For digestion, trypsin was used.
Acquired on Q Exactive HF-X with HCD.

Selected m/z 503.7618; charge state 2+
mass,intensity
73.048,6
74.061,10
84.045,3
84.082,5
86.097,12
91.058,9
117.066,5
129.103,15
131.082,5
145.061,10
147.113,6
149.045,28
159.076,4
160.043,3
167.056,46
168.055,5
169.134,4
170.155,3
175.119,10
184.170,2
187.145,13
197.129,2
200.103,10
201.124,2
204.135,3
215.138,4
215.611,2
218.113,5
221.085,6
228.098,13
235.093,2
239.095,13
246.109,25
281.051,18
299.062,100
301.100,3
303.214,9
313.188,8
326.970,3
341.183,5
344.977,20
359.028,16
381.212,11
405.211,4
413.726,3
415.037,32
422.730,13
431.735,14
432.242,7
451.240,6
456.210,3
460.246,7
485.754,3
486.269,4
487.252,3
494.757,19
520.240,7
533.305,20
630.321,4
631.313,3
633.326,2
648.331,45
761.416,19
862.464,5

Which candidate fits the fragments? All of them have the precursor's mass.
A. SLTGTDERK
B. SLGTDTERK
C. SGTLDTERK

Option C. The number of matched b and y ions is 5 for A, 6 for B and 11 for C.

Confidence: secure, 99%
Assignments: immonium T at 74.061, immonium E-H2O at 84.045, immonium K-NH3 at 84.082, immonium L/I at 86.097, a2 at 117.066, y1-H2O at 129.103, b2 at 145.061, y1 at 147.113, a3 at 218.113, b3-H2O at 228.098, b3 at 246.109, y2 at 303.214, b4-H2O at 341.183, y6++ at 381.212, y7-H2O++ at 422.730, y7++ at 431.735, y8-H2O++ at 451.240, b5-H2O at 456.210, y8++ at 460.246, precursor-H2O++ at 494.757, y4 at 533.305, y5-H2O at 630.321, y5 at 648.331, y6 at 761.416, y7 at 862.464